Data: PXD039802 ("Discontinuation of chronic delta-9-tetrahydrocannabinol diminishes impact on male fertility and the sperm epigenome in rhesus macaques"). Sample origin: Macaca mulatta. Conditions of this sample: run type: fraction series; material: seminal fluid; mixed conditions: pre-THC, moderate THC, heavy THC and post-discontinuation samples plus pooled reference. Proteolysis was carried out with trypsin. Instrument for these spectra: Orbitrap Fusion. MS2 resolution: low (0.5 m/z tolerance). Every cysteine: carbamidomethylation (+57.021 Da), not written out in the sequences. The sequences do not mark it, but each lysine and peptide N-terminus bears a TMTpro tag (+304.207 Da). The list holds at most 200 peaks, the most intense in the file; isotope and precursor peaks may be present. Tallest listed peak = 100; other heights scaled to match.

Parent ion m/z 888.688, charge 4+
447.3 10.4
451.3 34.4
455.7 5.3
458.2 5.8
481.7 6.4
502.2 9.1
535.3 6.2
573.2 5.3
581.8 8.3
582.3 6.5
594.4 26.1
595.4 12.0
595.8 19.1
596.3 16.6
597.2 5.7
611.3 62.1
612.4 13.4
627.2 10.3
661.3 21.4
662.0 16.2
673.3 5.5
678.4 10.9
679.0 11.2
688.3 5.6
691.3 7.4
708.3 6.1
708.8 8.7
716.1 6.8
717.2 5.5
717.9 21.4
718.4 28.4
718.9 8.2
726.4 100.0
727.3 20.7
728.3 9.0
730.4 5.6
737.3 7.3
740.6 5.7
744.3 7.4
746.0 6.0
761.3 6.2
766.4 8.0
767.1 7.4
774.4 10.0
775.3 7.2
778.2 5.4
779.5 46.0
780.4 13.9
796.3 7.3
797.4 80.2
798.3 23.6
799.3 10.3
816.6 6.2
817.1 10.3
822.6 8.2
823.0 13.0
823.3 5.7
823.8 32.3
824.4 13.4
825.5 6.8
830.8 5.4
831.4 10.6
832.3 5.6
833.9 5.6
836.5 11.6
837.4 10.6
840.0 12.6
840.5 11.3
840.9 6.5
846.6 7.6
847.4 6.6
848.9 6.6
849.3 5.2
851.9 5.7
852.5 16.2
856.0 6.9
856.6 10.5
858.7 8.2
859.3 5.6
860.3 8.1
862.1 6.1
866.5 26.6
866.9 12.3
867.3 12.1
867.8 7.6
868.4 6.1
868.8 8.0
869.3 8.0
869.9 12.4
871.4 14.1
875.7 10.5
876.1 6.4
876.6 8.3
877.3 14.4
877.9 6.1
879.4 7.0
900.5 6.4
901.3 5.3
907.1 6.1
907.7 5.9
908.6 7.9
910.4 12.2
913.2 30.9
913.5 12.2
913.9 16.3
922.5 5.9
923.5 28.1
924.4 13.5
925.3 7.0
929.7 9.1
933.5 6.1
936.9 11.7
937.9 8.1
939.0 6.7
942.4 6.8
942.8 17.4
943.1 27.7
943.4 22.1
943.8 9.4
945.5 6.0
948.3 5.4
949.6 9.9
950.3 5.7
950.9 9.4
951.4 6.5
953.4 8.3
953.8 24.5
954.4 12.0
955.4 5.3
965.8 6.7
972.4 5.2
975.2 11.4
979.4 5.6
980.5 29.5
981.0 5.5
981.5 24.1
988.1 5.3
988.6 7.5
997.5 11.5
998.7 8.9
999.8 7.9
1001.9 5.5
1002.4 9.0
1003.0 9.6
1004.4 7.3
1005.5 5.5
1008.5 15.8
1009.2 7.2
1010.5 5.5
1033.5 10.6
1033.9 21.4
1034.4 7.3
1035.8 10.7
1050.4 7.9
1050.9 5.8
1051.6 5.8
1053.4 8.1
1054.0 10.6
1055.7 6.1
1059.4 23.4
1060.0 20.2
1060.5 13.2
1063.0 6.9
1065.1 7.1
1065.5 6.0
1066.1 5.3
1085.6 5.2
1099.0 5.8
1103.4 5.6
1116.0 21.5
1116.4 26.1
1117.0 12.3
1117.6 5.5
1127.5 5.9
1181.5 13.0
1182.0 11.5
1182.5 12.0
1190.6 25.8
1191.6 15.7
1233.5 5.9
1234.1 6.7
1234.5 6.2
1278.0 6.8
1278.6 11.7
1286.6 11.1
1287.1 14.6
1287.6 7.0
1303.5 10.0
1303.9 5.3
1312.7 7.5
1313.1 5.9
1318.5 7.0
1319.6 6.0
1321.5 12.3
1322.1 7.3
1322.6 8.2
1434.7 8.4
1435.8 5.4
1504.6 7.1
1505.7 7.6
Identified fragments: y1 +K = 451.3 | y2 +C = 611.3 | y3 +D = 726.4 | y4 +A = 797.4 | y5 +L = 910.4 | y6 +S = 997.5 | y12(2+) = 823.8 | y16(2+) = 1059.4 | y17(2+) +L = 1116.0 | y18(2+) +M = 1181.5 | y20(2+) +PI = 1286.6 | b2 +AA = 447.3 | b3 +F = 594.4 | b5 +GQ = 779.5 | b6 +G = 836.5 | b7 +S = 923.5 | b8 +G = 980.5 | b10 +PI = 1190.6 | b12 +ML = 1434.7 | b14(2+) +DE = 840.0 | b17(2+) +VQC = 1033.5 | b23(2+) or b11 = 1321.5 | b3+i = 595.4 | y2+i = 612.4 | y3+i = 727.3 | y4+i = 798.3 | b7+i = 924.4 | y6+i = 998.7 | b10+i = 1191.6 | b12+i = 1435.8
First choice: AAFGQGSGPIMLDEVQCMGTEASLADCK
Match confidence: 0.99
Modifications: only the fixed ones
Chemical formula: C137[13C]14H245N35[15N]4O50S4
Bonds covered: 18 of 27
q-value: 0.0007